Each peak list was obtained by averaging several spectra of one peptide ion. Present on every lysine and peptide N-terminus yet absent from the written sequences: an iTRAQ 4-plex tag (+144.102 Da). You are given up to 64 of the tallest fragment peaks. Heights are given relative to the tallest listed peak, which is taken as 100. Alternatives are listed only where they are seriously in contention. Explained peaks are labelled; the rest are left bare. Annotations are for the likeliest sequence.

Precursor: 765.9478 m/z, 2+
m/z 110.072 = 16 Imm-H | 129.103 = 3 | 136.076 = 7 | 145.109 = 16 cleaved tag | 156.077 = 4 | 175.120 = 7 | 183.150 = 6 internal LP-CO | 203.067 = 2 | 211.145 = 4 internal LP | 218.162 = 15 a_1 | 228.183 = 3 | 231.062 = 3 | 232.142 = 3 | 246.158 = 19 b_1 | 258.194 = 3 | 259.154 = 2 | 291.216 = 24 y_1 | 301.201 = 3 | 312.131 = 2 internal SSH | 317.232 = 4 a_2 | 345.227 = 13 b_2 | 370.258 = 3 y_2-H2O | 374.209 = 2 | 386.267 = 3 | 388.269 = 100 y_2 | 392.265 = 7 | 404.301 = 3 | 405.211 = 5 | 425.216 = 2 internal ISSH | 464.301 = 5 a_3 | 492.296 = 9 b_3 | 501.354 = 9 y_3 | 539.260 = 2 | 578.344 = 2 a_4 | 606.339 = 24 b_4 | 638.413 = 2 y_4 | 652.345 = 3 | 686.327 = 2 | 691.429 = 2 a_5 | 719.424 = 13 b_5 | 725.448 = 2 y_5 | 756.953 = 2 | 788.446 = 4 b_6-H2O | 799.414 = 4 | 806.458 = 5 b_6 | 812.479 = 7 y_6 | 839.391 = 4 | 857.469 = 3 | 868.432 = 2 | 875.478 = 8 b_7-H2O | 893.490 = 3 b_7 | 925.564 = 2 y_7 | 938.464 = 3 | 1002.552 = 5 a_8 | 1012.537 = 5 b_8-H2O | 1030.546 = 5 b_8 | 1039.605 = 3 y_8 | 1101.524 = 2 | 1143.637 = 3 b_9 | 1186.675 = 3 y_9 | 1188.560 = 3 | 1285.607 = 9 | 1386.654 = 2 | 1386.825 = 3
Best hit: TVFNISSHLPK
ID confidence: near certain, 99%
Formula: C65[13C]6H115N17[15N]2O18; Backbone bonds with an ion: 10 of 10; Stretches of unproven order: none

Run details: The sample was sourced from Plasmodium falciparum. Precursor fragmentation: HCD.